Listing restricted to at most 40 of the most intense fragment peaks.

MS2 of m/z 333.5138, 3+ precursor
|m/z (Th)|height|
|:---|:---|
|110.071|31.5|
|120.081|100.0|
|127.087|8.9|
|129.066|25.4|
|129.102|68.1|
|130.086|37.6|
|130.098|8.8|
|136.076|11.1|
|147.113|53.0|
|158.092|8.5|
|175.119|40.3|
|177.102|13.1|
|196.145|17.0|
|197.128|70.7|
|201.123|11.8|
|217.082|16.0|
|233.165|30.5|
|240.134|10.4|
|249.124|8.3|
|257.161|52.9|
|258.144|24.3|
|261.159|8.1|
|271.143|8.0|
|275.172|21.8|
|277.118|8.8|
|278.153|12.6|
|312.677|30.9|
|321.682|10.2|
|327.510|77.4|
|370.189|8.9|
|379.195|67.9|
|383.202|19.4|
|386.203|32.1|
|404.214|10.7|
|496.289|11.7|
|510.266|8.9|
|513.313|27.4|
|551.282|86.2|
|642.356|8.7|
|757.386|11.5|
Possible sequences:
- QIDEIRD(-h2o)K (confidence 0.85)
PTMs: dehydration on D7
Matched intensity: 43%
Bond coverage: 4 of 7
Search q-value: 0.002
Organism: Homo sapiens
Observed mass: 997.520 Da
Order taken from the database: Q1-I2, I5-D7
Labelled peaks: 129.102: y1-18 | 130.086: y1-17 | 147.113: y1 | 257.161: y4^2 | 312.677: y5-18^2 | 321.682: y5^2 | 327.510: p-18^3 | 370.189: y6-18^2 | 379.195: y6^2 | 383.202: y3-17 | 496.289: y4-17 | 513.313: y4 | 642.356: y5 | 757.386: y6

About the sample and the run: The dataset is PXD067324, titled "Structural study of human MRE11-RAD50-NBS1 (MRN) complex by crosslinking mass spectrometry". Derived from Homo sapiens. Sample conditions: material: purified recombinant MRN complex with ATM and DNA; strain: Expi293F (expression host); treatment: BS3 crosslinking with 80 bp dsDNA, ATP and ATM; extract: in-gel trypsin digest. The digest was prepared with trypsin. Tandem mass spectra were obtained on Orbitrap Exploris 480. Fragments with a clear isotope pattern were recalculated as singly charged ions.